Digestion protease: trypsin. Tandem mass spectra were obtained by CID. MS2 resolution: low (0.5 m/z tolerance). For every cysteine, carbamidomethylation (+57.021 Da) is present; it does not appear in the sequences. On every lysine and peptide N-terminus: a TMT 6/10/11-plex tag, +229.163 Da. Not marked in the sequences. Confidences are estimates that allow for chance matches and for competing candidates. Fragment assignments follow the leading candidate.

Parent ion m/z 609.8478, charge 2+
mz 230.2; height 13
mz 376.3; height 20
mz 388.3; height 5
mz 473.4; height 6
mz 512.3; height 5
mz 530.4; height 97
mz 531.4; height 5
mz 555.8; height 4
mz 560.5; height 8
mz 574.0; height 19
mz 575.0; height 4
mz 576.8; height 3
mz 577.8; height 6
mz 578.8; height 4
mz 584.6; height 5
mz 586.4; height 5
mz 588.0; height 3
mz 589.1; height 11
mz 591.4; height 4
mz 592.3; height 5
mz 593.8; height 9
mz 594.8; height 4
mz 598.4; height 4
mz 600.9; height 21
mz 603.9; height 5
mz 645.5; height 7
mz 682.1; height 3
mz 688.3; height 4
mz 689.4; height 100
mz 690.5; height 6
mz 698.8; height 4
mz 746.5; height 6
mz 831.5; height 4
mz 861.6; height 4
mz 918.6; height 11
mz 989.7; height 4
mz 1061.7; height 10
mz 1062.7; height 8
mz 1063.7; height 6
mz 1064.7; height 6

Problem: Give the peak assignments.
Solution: 376.3 (y1 +K); 473.4 (y2 +P); 530.4 (y3 +G); 645.5 (y4 +D); 831.5 (y5 +W); 918.6 (y6 +S); 388.3 (b2 +AS); 689.4 (b4 +WD); 746.5 (b5 +G); 512.3 (y3-18); 600.9 (prec-18^2); 531.4 (y3 13C); 690.5 (b4 13C)

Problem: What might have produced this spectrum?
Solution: {"ASWDGPK": "almost certain"}

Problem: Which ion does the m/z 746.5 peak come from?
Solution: m/z 746.5 is assigned as b5, that is, the first 5 residues (ASWDG), charge 1+.

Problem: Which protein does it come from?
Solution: MLV-related proviral Env polyprotein (P10404), residues 195 to 201 (not unique: other genes encoding it, 4).

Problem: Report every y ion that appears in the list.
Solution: y1, y2, y3, y4, y5 and y6.

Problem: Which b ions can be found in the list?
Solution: b2, b4 and b5.